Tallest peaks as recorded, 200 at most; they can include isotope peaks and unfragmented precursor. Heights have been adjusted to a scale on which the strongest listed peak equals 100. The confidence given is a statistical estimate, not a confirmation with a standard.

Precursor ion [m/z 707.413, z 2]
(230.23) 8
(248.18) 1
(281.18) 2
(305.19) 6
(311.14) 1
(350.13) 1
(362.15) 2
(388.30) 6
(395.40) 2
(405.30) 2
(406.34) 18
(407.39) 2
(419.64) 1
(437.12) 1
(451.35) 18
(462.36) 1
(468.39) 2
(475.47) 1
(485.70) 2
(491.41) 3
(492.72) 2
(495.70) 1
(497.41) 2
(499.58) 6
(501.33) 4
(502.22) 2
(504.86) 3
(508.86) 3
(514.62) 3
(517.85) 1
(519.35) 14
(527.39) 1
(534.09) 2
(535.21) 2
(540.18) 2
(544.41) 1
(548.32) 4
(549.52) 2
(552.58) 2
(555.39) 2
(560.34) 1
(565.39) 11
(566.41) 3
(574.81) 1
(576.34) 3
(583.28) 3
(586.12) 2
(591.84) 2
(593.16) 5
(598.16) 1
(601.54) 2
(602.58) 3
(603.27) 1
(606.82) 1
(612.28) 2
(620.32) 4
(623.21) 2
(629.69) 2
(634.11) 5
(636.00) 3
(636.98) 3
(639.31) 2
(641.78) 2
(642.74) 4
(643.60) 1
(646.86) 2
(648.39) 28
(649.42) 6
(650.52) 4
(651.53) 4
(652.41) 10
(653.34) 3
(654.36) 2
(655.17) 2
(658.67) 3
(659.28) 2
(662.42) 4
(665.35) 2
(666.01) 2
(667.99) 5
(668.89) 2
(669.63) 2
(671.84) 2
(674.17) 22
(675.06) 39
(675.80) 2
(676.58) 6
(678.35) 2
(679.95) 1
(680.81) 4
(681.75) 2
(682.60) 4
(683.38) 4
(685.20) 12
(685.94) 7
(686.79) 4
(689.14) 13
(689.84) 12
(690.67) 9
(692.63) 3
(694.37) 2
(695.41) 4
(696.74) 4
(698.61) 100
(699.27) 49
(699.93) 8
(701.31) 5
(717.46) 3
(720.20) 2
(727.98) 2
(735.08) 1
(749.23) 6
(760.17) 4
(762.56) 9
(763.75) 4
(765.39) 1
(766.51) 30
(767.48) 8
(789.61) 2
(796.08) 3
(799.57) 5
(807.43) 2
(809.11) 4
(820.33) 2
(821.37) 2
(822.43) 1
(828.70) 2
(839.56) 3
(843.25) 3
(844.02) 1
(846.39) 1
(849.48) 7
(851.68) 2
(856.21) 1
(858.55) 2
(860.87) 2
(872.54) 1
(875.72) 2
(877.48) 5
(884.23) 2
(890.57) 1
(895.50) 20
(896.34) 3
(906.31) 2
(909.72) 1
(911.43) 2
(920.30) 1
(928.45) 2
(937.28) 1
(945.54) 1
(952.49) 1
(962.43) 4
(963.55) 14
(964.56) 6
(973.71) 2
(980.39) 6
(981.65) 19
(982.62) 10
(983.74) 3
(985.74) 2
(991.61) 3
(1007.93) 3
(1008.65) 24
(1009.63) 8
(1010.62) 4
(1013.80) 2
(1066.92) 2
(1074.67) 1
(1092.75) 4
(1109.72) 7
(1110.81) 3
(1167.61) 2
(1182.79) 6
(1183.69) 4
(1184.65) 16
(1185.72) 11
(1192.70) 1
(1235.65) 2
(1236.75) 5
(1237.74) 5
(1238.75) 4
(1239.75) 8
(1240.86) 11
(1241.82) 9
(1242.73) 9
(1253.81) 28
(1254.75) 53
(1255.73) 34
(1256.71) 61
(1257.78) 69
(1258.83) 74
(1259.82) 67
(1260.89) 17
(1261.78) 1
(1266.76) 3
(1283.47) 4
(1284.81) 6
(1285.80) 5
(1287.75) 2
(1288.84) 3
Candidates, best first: {"[TMTpro]-TLENSNK[TMTpro]": 0.99}
Modifications: a TMTpro tag on the N-terminus and a TMTpro tag on K7 | Chemical formula: C48[13C]14H106N12[15N]4O20 | Protein: Girdin (CCDC88A, Q3V6T2) | Position in protein: 771-777 | Precursor neutral mass: 1412.811 Da | Order taken from the database: none
Interpreted peaks:
p-H2O^2	698.61
p-NH3^2	699.27
y4	766.51
b3	648.39
y6	1008.65
y5	895.50
b1	406.34
y1	451.35
b6	963.55
b2	519.35
y2	565.39
y3	652.41
b4	762.56
y6 M+1	1009.63
y4 M+1	767.48
b5	849.48
b6 M+1	964.56
b3 M+1	649.42
y5-H2O	877.48
b4 M+1	763.75
y2-NH3	548.32
b2-H2O	501.33
y2 M+1	566.41
a2	491.41
y3 M+1	653.34
y5 M+1	896.34
y6-NH3	991.61
b1 M+1	407.39

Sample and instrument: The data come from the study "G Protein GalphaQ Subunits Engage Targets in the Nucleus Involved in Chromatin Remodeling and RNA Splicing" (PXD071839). The sample derives from Homo sapiens. The sample was digested using trypsin. The instrument was Orbitrap Fusion, and the fragmentation method was CID. Low-resolution MS/MS; allow 0.5 m/z on fragment masses.